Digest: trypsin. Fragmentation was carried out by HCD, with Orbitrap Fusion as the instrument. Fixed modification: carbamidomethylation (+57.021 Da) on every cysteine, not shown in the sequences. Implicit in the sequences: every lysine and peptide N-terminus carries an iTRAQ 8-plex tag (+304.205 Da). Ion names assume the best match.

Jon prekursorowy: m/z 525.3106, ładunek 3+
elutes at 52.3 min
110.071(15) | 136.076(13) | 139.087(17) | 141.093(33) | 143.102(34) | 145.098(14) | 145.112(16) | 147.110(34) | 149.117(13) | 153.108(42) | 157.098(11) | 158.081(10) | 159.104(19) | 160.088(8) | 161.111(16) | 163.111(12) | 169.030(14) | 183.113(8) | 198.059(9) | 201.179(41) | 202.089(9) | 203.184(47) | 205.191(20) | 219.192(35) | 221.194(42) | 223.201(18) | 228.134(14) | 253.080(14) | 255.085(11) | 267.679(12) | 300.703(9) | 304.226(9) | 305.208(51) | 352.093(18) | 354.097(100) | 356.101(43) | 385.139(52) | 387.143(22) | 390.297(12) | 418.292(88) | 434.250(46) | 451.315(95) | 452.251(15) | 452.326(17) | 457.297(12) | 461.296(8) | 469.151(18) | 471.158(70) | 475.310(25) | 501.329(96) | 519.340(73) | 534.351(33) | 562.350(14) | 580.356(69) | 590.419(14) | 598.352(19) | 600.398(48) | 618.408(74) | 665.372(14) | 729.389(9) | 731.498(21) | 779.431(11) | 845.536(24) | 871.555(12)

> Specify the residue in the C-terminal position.
Lysine, i.e. K.

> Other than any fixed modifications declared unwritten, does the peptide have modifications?
Yes; oxidation on M7.

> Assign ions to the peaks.
451.315	y1 +K
598.352	y2 +M[Oxidation]
729.389	y3 +M
418.292	b1 +L
519.340	b2 +T
618.408	b3 +V
731.498	b4 +L
845.536	b5 +N
534.351	y2-CH4SO
779.431	y4-CH4SO
501.329	b2-H2O
600.398	b3-H2O
390.297	a1
590.419	a3

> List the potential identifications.
LTVLNMM[Oxidation]K (confidence 0.90); LTVLNM[Oxidation]MK (confidence 0.05)

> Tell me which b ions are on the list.
b1, b2, b3, b4 and b5.

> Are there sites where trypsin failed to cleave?
Zero missed sites.

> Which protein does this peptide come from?
Titin (A0A8D0P1X1), residues 2539 to 2546; it is shared, with other genes numbering 31.

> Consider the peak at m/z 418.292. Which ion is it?
That's b1 at m/z 418.292, in other words the first residue (L), charge 1+.